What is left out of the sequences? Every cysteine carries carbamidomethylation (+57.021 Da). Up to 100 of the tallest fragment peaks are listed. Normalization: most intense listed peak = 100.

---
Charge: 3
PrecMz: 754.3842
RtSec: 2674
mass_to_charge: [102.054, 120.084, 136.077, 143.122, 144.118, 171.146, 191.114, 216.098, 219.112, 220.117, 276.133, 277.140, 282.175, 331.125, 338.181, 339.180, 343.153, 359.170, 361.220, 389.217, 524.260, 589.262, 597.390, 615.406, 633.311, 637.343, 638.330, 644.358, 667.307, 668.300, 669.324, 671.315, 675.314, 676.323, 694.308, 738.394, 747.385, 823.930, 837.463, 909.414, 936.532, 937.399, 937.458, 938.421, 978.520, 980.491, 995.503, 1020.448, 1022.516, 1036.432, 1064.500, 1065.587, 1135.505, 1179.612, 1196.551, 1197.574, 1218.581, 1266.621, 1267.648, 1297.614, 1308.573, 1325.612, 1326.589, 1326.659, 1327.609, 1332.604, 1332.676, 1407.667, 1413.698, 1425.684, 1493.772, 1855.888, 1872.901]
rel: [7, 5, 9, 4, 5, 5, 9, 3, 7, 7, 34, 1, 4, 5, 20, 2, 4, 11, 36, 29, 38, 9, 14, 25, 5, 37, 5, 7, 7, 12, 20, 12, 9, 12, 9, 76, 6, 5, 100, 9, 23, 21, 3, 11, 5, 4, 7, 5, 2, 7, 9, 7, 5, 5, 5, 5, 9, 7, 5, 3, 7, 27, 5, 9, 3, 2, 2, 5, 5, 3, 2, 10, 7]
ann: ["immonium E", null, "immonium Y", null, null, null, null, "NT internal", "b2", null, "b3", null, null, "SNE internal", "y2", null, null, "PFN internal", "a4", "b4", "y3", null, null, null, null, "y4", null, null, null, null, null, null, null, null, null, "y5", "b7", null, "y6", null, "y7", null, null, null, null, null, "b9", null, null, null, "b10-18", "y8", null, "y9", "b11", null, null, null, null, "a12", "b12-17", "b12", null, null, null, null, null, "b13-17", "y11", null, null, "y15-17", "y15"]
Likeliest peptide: AFGIPFNTFSNEVVTLWYR
Est. probability: 99%
Modified residues: none; Molecular formula: C109H153N25O28; Error: -0.4 ppm; Bond coverage: 14 of 18; Residues the ladder does not order: A1-F2, P5-N7, Y18-R19

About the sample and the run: Schwanniomyces etchellsii was grown in freshwater-based (YPD) or seawater-based (SW-YPD) medium and sampled at different growth stages. Proteomes were compared to find molecular features behind its halotolerance. Sample conditions: organism: Schwanniomyces etchellsii; strain: CECT 11406; material: yeast cells. The protease here was trypsin. Acquisition was done on TripleTOF 6600+.